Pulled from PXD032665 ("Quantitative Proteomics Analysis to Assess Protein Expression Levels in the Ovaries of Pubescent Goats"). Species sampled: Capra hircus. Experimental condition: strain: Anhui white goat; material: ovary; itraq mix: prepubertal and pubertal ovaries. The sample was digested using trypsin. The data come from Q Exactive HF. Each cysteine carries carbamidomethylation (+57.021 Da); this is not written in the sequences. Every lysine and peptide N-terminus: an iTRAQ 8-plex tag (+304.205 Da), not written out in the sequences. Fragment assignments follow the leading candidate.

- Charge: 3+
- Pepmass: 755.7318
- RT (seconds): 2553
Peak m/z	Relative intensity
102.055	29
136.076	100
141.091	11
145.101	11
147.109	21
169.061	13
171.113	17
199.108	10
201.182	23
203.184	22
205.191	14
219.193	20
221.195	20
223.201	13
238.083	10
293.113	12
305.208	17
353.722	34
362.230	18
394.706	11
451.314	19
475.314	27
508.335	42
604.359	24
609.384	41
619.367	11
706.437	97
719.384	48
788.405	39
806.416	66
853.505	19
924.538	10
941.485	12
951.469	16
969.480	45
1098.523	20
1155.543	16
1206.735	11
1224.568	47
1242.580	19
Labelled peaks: 451.314 is y1 | 508.335 is y2 | 609.384 is y3 | 706.437 is y4 | 353.722 is y4++ | 853.505 is y5 | 924.538 is y6 | 362.230 is b1 | 475.314 is b2 | 604.359 is b3 | 719.384 is b4 | 806.416 is b5 | 969.480 is b6 | 1098.523 is b7 | 1155.543 is b8 | 1242.580 is b9 | 788.405 is b5-H2O | 951.469 is b6-H2O | 1224.568 is b9-H2O | 941.485 is a6 | 171.113 is int VA | 199.108 is int PT | 293.113 is int YE | 102.055 is immonium E | 136.076 is immonium Y | 305.208 is whole tag
Candidate: GLEDSYEGSVAFPTGK (prob. 99%)
Modifications: only the fixed ones; Precursor error: -2.2 ppm; Share of listed intensity explained: 80%; Cleavages seen: 15 of 15; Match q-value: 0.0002; Measured neutral mass: 2264.174 Da